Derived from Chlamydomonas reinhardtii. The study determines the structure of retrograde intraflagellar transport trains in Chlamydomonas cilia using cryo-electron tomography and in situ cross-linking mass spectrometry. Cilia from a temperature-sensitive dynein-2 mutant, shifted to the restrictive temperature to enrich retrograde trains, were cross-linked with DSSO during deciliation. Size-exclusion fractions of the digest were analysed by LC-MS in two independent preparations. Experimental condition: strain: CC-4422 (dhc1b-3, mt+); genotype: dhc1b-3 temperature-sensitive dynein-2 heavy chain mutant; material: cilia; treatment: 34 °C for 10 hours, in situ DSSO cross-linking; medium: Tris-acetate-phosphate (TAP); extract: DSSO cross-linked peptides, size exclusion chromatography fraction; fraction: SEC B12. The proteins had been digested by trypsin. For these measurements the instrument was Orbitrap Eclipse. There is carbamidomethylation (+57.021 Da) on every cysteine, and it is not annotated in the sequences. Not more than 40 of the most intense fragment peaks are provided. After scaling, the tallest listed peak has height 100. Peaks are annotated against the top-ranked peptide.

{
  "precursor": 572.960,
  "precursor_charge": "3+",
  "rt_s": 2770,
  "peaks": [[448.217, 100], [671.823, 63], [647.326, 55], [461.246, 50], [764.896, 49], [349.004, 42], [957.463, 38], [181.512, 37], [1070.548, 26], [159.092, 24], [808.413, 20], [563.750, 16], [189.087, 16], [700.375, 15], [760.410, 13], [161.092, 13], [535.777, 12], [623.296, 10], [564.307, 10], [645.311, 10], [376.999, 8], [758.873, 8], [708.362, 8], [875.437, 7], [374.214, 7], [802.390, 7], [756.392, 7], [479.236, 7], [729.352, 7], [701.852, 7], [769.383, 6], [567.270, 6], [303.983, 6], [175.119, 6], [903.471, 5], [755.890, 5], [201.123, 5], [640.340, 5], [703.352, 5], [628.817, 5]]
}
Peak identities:
mz,ion
175.119,y1
374.214,y3
461.246,y4
647.326,y5
760.410,y6
875.437,y7
700.375,y12++
764.896,y13++
808.413,y14++
189.087,b2
729.352,b7
957.463,b9
479.236,b9++
1070.548,b10
535.777,b10++
628.817,b11++
755.890,y13-H2O++
161.092,a2
201.123,internal-SI
159.092,Imm-W
756.392,y13-H2O++ isotope
Peptide call: TSEARPSIDLWSQAR
Match confidence: confident, 99%
Mods: none; Formula: C73H117N23O25; Theoretical neutral mass: 1715.8591 Da; Bonds covered: 10 of 14; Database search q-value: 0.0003; Source protein: Guanylate cyclase domain-containing protein (CHLRE_07g318551v5, A0A2K3DIV2); Protein positions: 1327-1341